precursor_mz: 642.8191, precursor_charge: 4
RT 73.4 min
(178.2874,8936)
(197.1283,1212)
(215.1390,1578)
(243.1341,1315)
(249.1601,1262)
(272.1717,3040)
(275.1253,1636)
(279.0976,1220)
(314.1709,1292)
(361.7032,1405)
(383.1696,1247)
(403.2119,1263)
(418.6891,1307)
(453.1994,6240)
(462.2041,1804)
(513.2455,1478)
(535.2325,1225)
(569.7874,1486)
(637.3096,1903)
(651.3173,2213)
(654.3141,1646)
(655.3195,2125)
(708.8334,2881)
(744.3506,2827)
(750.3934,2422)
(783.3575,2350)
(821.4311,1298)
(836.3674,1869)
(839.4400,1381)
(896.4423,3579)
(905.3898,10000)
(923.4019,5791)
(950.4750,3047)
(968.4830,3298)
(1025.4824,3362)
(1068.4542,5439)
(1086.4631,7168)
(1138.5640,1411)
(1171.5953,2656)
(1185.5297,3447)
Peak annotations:
272.1717,y2
403.2119,y3
654.3141,y5
783.3575,y6
896.4423,y7
1025.4824,y8
513.2455,y8++
1138.5640,y9
569.7874,y9++
651.3173,y10++
708.8334,y11++
744.3506,y12++
243.1341,b2
655.3195,b5
839.4400,b7
968.4830,b8
637.3096,b5-H2O
750.3934,b6-H2O
821.4311,b7-H2O
950.4750,b8-H2O
215.1390,a2
279.0976,int DY
314.1709,int IAE
Rank 1: EIQHFIAELADYLELENHMPR
Est. probability: 0.99
Modified residues: none
Formula: C115H174N30O35S
Precursor mass error: -0.2 ppm
Share of listed intensity explained: 44%
Backbone bonds with an ion: 14 of 20
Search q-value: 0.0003
Source protein: HTH-type transcriptional repressor FabR (fabR, Q7A964)
Location: 127-147
Observed mass: 2567.247 Da
Order not fixed by the main ion series: E1-I2, Q3-F5, I6-A7, N17-H18, P20-R21

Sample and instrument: Biological source: Escherichia coli. Anti-FLAG pulldown with TEV elution; sulfo-SDA crosslinking (50-1000 µM) with UV stimulation at 365 nm; LysC/trypsin digestion; Superdex peptide SEC fractionation; nanoLC on 50 cm EASY-Spray C18; Orbitrap Fusion Lumos DDA with HCD; xiSEARCH. Recorded for this sample: run type: fraction series; strain: K12; material: affinity pull-down eluate from cell lysate; genotype: SPA-tagged yacL; treatment: anti-FLAG pull-down, bait YacL; extract: sulfo-SDA crosslinked tryptic peptides, peptide size exclusion fraction; fraction: SEC fraction 07. Digestion enzyme: trypsin. MS used: Orbitrap Fusion Lumos.